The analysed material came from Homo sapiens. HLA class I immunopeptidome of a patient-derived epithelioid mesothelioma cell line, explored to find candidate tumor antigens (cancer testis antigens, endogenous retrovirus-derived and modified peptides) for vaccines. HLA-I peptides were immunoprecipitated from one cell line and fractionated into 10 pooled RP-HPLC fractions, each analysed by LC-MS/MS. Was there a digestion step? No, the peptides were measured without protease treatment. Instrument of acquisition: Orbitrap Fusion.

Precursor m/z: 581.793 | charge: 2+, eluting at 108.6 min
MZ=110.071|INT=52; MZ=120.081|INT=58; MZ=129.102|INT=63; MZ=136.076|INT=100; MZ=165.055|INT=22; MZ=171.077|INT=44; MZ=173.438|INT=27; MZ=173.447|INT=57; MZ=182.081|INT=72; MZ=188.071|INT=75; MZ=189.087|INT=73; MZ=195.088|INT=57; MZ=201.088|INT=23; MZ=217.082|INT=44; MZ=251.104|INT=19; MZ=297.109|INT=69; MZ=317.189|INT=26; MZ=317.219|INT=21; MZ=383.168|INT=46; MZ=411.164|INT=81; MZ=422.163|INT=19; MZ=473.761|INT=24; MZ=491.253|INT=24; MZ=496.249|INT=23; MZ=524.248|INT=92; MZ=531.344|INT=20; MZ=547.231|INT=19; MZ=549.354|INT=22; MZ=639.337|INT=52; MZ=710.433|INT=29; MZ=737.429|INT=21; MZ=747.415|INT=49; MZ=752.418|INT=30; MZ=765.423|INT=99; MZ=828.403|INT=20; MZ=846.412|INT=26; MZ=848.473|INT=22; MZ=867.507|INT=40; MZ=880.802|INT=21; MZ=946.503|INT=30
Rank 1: SEGHIKLTDY
Reliability: confident
Could also be: none
Matched intensity: 59%
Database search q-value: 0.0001
Source protein: Protein kinase C iota type (PRKCI, P41743)
Position in protein: 388-397
Organism: Homo sapiens
Peak assignments:
110.071: imm H
136.076: imm Y
182.081: y1
189.087: a2
195.088: internal GH
217.082: b2
297.109: y2
383.168: a4
411.164: b4
491.253: b9++
524.248: b5
639.337: y5
737.429: a7
747.415: b7-H2O
752.418: y6
765.423: b7
848.473: b8-H2O
946.503: y8